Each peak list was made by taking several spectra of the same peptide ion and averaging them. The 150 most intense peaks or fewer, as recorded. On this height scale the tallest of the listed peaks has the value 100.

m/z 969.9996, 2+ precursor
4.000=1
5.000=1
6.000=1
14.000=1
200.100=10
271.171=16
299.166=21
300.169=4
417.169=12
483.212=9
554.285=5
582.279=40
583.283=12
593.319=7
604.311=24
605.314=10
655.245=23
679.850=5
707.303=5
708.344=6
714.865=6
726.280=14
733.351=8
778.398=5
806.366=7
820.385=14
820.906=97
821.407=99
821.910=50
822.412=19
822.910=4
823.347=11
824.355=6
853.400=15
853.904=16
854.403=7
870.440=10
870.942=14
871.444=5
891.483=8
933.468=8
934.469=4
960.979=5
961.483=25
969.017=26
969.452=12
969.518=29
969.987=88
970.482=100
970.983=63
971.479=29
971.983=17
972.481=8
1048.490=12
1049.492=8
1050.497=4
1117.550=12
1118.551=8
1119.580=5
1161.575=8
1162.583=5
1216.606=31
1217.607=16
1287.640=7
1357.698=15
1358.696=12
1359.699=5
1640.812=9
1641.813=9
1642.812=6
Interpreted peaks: 604.311: y6, 733.351: y7 +E, 820.385: y8 +S, 933.468: y9 +I, 1048.490: y10 +D, 1161.575: y11 +I, 1357.698: y13 +PV, 714.865: y14²⁺ +A, 1640.812: y16 +PD, 820.906: y16²⁺, 870.440: y17²⁺ +V, 200.100: b3 +GAA, 299.166: b4 +V, 582.279: b7 +PDA, 778.398: b9 +PV, 891.483: b10 +I, 1119.580: b12 +DI, 271.171: a4, 554.285: a7, 960.979: p-H2O²⁺, 961.483: p-NH3²⁺, 969.987: p²⁺, 593.319: PDAPVI internal, 300.169: b4 iso1, 583.283: b7 iso1, 605.314: y6 iso1, 821.407: y16²⁺ iso1, 821.910: y16²⁺ iso2, 822.412: y16²⁺ iso3, 870.942: y17²⁺ iso1, 871.444: y17²⁺ iso2, 934.469: y9 iso1, 970.482: p²⁺ iso1, 970.983: p²⁺ iso2, 971.479: p²⁺ iso3, 1049.492: y10 iso1, 1050.497: y10 iso2, 1162.583: y11 iso1, 1358.696: y13 iso1, 1359.699: y13 iso2, 1641.813: y16 iso1, 1642.812: y16 iso2
ID: GAAVPDAPVIDISEPGFGAR (confidence 99%)
Mods: none
Calculated monoisotopic mass: 1937.9847 Da
Intensity explained: 75%

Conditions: The origin of the sample is Zea mays. How were the ions fragmented? By CID.